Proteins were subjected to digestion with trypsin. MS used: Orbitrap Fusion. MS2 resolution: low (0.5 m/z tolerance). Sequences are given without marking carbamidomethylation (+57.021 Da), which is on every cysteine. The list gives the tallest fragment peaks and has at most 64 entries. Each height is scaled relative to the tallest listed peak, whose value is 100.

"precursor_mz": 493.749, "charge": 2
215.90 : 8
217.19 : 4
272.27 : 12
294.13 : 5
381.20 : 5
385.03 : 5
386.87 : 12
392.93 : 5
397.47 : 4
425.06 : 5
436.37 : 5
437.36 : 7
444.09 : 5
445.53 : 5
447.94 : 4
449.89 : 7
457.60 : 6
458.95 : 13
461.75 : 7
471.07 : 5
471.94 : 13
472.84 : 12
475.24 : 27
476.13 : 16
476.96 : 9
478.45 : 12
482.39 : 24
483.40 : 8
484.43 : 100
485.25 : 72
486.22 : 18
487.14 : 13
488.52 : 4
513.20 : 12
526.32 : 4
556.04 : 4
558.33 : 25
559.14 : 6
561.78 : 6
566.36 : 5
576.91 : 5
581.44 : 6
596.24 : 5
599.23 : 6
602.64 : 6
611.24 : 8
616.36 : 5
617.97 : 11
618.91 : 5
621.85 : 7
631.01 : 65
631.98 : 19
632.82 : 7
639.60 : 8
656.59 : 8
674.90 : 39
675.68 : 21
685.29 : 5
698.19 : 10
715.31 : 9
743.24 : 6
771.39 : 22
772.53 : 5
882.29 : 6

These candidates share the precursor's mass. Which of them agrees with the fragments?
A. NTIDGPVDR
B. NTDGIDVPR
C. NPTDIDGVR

The answer is B. Matched b and y ions stand at 6 for A, 9 for B and 3 for C.

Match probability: 0.99
Fragment matches:
215.90: b2
272.27: y2
484.43: parent-H2O++
581.44: y5-H2O
616.36: b6
698.19: b7-NH3
715.31: b7
771.39: y7
772.53: y7 isotope